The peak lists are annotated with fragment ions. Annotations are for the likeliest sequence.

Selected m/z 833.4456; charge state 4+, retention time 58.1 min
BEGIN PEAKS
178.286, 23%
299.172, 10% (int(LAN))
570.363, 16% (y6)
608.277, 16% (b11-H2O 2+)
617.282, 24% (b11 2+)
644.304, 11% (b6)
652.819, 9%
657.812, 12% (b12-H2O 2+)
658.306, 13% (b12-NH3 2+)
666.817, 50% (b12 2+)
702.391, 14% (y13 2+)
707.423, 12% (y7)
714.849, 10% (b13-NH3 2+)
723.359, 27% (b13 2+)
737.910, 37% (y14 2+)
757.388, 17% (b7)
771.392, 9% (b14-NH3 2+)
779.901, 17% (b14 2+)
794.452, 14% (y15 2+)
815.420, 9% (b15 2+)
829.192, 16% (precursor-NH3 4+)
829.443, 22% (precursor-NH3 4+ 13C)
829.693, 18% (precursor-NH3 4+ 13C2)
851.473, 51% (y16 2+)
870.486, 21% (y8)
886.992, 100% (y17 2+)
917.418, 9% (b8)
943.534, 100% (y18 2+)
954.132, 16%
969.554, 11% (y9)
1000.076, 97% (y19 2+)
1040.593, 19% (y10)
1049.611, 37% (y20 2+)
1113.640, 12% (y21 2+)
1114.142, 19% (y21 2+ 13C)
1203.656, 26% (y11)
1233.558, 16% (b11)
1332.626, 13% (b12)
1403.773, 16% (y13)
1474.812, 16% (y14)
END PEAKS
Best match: EKANSNIC[Carbamidomethyl]TSQVLLANIASLYAVYHGPVGLK (prob. 98%)
Modifications: carbamidomethylation on C8
Mass error: +2.7 ppm
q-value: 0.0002
Source protein: Glycine dehydrogenase (decarboxylating) (gcvP, P33195)
Protein positions: 328-358
Protein's organism: Escherichia coli
Precursor neutral mass: 3329.753 Da

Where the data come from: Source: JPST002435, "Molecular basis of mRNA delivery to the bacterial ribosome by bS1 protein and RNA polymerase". The sample is from Escherichia coli. Experimental condition: fraction: peptide SEC fraction 6. For digestion, trypsin was used. Instrument used: Orbitrap Fusion Lumos. Fragmentation used: HCD.